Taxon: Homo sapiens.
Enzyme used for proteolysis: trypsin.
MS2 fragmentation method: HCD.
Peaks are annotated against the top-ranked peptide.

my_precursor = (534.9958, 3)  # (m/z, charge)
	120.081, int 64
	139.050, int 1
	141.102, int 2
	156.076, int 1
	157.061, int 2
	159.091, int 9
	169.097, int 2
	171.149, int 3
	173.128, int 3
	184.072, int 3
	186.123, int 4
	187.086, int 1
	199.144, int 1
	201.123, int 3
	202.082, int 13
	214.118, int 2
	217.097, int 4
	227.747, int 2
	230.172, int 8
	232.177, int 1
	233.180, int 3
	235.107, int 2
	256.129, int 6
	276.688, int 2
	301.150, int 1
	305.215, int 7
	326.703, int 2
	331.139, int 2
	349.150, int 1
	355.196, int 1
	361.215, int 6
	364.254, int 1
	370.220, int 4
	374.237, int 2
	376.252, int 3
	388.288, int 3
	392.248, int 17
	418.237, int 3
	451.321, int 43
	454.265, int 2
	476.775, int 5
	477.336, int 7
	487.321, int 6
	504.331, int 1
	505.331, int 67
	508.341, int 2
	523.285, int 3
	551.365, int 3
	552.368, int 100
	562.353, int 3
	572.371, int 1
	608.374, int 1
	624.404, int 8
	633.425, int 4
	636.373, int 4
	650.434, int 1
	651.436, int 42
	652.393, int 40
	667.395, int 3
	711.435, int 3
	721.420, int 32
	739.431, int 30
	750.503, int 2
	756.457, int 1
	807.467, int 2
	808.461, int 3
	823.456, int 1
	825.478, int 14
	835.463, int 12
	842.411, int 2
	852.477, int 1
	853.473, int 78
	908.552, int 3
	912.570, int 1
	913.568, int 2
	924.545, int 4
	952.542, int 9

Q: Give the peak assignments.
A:
m/z 451.321: y1 +K[+304.2071]
m/z 552.368: y2 +T
m/z 276.688: y2^2
m/z 651.436: y3 +V
m/z 750.503: y4 +V
m/z 392.248: b1 +[+304.2071]-S
m/z 505.331: b2 +L
m/z 652.393: b3 +F
m/z 739.431: b4 +S
m/z 853.473: b5 +N
m/z 952.542: b6 +V
m/z 633.425: y3-H2O
m/z 487.321: b2-H2O
m/z 721.420: b4-H2O
m/z 835.463: b5-H2O
m/z 364.254: a1
m/z 477.336: a2
m/z 624.404: a3
m/z 711.435: a4
m/z 825.478: a5
m/z 924.545: a6
m/z 171.149: internal VV-CO
m/z 173.128: internal VT-CO
m/z 184.072: internal SN-H2O
m/z 186.123: internal NV-CO
m/z 199.144: internal VV
m/z 201.123: internal VT
m/z 202.082: internal SN
m/z 214.118: internal NV
m/z 217.097: internal FS-H2O
m/z 235.107: internal FS
m/z 301.150: internal SNV
m/z 331.139: internal FSN-H2O
m/z 349.150: internal FSN
m/z 120.081: Imm-F
m/z 305.215: tag ion

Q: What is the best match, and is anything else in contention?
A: [+304.2071]-SLFSNVVTK[+304.2071] [0.99]